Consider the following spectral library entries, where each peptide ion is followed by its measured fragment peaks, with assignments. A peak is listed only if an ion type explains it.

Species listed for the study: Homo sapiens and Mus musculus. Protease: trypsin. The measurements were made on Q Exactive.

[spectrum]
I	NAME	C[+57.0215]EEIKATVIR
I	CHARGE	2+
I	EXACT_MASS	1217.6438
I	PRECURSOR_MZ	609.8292
86.096|12 immonium L/I;
102.055|4 immonium E;
133.042|19 a1;
158.092|2 y1-17;
175.118|34 y1;
215.139|3 internal-EI-28;
241.081|2 internal-EE-18;
242.185|4 internal-IK;
243.132|2 internal-EI;
259.092|3 internal-EE;
262.084|39 a2;
271.175|4 y2-17;
272.069|5 b2-18;
288.203|5 y2;
290.079|71 b2;
335.715|1 y6-17^2;
344.228|8 y6^2;
385.243|1 internal-ATVI;
387.270|6 y3;
391.127|6 a3;
400.768|5 y7^2;
401.110|7 b3-18;
419.121|100 b3;
456.286|23 y8-18^2;
465.290|11 y8^2;
488.317|22 y4;
504.211|10 a4;
514.196|2 b4-18;
520.807|6 y9-18^2;
529.812|14 y9^2;
532.206|13 b4;
559.354|77 y5;
600.821|26 prec-18^2;
601.317|43 prec-17^2;
670.423|3 y6-17;
687.448|95 y6;
713.324|2 b6-18;
731.335|4 b6;
783.504|2 y7-17;
800.532|50 y7;
903.451|1 a8;
911.557|4 y8-18;
929.573|51 y8;
931.443|3 b8;
1044.528|3 b9;
1058.620|5 y9
Est. probability: 0.99

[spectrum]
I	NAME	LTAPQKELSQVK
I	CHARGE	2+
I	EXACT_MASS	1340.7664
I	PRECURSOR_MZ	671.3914
101.071|13 immonium Q;
102.055|4 immonium E;
129.102|57 y1-18;
130.086|13 y1-17;
141.102|4 internal-AP-28;
147.113|28 y1;
169.097|5 internal-AP;
187.143|12 a2;
197.128|39 b2-18;
215.139|16 b2;
226.118|20 internal-PQ;
246.180|12 y2;
268.165|29 b3-18;
354.213|5 internal-PQK;
461.272|8 y4;
471.766|5 y8-17^2;
511.285|7 b5;
520.298|5 y9-17^2;
528.805|100 y9^2;
564.325|50 y10^2;
574.356|6 y5;
596.336|4 internal-PQKEL;
614.849|14 y11^2;
662.392|11 prec-18^2;
662.889|12 prec-18^2 M+1;
703.401|16 y6;
768.412|3 b7;
831.493|15 y7;
881.495|4 b8;
959.535|7 y8;
1056.603|43 y9;
1096.589|4 b10;
1127.641|11 y10
Est. probability: 0.99